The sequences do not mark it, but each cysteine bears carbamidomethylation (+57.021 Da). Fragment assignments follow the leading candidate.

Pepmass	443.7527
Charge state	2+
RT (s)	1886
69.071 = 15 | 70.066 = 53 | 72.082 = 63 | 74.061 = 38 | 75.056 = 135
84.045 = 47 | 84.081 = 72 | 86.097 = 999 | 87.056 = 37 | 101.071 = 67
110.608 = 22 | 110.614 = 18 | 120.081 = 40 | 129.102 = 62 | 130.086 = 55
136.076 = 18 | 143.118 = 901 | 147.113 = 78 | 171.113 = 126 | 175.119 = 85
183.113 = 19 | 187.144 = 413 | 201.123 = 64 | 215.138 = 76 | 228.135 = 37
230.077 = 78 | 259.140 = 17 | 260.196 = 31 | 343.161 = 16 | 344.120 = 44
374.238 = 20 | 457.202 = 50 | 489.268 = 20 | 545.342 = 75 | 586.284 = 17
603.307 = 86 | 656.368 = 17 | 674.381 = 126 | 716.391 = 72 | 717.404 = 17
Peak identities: {"y1 +K": 147.113, "y2 +I": 260.196, "y3 +N": 374.238, "y4 +D": 489.268, "y5 +N": 603.307, "y6 +L": 716.391, "b2 +GI": 171.113, "y1-H2O": 129.102, "y1-NH3": 130.086, "y5-NH3": 586.284, "a2": 143.118, "int LN": 228.135, "int ND": 230.077, "int LND": 343.161, "int NDN": 344.120, "int LNDN": 457.202, "imm(K-NH3)": 84.081, "imm(L/I)": 86.097, "imm(N)": 87.056}
Top hit: GILNDNIK
Confidence: 0.99
Chemical formula: C38H67N11O13; Precursor error: -1.3 ppm; Bonds covered: 6 of 7; Species: Homo sapiens; Precursor neutral mass: 885.491 Da; Stretches of unproven order: G1-I2

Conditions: This one is from Homo sapiens. Conditions of this sample: strain: Flp-In T-REx HEK293; material: cell lysate; genotype: stable expression of EGFP-CALCOCO1; treatment: bait: EGFP-CALCOCO1; extract: GFP immunoprecipitate. Protein cleavage by trypsin. Peptides were fragmented with HCD and the spectra were recorded on Q Exactive.